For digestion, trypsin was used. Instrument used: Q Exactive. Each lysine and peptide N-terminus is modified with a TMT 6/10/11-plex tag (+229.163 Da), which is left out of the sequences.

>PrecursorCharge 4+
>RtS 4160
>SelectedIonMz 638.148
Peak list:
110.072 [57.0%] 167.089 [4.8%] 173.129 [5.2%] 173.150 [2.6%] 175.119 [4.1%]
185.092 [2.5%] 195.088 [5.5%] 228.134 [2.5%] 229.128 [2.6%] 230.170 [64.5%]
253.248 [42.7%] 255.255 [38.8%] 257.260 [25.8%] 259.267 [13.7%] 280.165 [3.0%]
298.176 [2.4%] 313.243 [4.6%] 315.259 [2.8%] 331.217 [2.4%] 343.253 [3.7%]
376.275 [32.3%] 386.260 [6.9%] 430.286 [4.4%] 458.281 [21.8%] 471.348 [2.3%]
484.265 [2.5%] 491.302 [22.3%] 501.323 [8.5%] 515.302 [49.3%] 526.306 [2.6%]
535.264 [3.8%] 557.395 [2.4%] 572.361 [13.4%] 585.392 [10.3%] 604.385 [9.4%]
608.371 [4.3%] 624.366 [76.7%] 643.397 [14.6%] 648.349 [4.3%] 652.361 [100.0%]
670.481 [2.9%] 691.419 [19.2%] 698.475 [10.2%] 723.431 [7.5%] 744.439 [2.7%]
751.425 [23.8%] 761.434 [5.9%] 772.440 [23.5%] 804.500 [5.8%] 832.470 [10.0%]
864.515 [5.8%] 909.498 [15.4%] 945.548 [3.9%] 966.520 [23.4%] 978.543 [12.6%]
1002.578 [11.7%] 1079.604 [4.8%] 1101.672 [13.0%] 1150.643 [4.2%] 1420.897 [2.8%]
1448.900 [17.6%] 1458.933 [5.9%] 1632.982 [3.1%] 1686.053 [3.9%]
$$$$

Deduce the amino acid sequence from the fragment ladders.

The neutral mass is 2548.563 Da for the 4+ precursor at m/z 638.148.

y ions in order from the C-terminus, measured from water plus a proton (19.018):
y1 376.275: +357.257 = K(+229.16)
y2 491.302: +115.027 = D
y3 604.385: +113.083 = L/I
y4 691.419: +87.034 = S
y5 804.500: +113.081 = L/I
y? 1101.672: +297.172 = an unread stretch
y? 1458.933: +357.261 = K(+229.16)
y? 1686.053: +227.120 = a mass that would fit A + R, or L/I + N, or Q + V
Mass difference, last y ion to MH+: 863.52 = an unread stretch

b series, reading in from the N-terminus, initial value a proton (1.007):
b1 343.253: +342.246 = L/I with the terminal +229.16
b2 458.281: +115.028 = D
b3 515.302: +57.021 = G
b4 652.361: +137.059 = H
b5 751.425: +99.064 = V
b6 864.515: +113.090 = L/I
b? 1448.900: +584.385 = an unread stretch
b? 1632.982: +184.082 = a mass that would fit P + S

The complement of y 804.500 lies 113.10 from b 1632.982: L/I

What the steps support is LDGHVL{227.120}K{184.082}LLSLDK; they leave the rest open. Mass does not tell L from I, so L stands for either.

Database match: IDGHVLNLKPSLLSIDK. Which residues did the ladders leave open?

NL weighs 227.127, for the gap of 227.120.
PS weighs 184.085, for the gap of 184.082.
Calculated mass 2548.556 Da; observed 2548.563 Da.

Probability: 0.99
Peak labels:
110.072: H immonium
185.092: internal PS
195.088: internal GH
228.134: internal LN
230.170: cleaved tag
280.165: internal PSL-H2O
298.176: internal PSL
315.259: a1
343.253: b1
376.275: y1
430.286: a2
458.281: b2
471.348: internal LK
491.302: y2
515.302: b3
585.392: internal NLK
604.385: y3
624.366: a4
652.361: b4
691.419: y4
698.475: internal LNLK
723.431: a5
751.425: b5
804.500: y5
864.515: b6
1101.672: y8
1420.897: a9
1448.900: b9
1458.933: y9
1632.982: b11
1686.053: y11